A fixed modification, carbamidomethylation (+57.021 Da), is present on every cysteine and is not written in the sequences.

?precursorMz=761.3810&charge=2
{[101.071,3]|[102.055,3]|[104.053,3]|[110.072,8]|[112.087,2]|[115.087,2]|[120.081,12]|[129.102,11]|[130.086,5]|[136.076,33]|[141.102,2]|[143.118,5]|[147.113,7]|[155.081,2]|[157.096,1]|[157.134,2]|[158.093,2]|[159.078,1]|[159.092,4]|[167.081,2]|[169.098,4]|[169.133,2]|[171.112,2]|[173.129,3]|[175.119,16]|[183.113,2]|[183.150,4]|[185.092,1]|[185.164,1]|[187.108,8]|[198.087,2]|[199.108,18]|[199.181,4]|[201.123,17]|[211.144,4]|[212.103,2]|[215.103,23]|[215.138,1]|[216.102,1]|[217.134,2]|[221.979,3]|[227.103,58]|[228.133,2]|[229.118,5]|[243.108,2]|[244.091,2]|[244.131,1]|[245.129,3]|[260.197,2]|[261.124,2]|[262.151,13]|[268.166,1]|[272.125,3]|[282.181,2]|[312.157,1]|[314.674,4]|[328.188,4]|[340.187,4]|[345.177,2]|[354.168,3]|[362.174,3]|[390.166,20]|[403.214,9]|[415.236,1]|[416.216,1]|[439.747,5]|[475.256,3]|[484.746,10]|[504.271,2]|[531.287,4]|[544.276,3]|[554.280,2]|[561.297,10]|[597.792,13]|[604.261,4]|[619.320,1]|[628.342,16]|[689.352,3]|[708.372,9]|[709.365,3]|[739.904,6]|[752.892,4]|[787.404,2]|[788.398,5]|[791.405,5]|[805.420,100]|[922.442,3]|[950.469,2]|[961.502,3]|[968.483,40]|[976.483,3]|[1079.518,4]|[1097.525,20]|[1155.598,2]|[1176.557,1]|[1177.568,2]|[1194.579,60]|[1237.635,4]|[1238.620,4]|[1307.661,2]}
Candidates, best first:
1. VDLPEYPFGLESR - high, 99%
Modifications: none; Molecular formula: C70H104N16O22; Theoretical neutral mass: 1520.7511 Da; Explained intensity: 75%; Protein: S-methylmethionine--homocysteine S-methyltransferase BHMT2 (BHMT2, Q9H2M3); Protein positions: 253-265; Organism: Homo sapiens; Measured neutral mass: 1520.747 Da
Fragment matches:
ion	m/z
imm(E)	102.06
imm(R-17)	112.09
imm(F)	120.08
imm(Y)	136.08
internal-GL-28	143.12
y1-17	158.09
internal-GL	171.11
y1	175.12
internal-LP-28	183.15
a2	187.11
internal-PE-28	199.11
internal-DL-28	201.12
internal-LP	211.14
b2	215.10
internal-PF-28	217.13
internal-PE	227.10
internal-DL	229.12
internal-PF	245.13
internal-YP	261.12
y2	262.15
b3	328.19
internal-LPE	340.19
internal-PEY	390.17
y7(2+)	403.21
internal-PFGL	415.24
y8(2+)	484.75
y5-17	544.28
b5	554.28
y5	561.30
y10(2+)	597.79
y6	708.37
y7-18	787.40
y7-17	788.40
y7	805.42
y8-18	950.47
y8	968.48
y9-18	1079.52
y9	1097.53
y10-18	1176.56
y10	1194.58
y11	1307.66

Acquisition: The biological material was derived from Homo sapiens. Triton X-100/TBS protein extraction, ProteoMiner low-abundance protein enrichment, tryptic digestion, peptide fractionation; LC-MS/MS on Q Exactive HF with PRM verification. The method of fragmentation was HCD.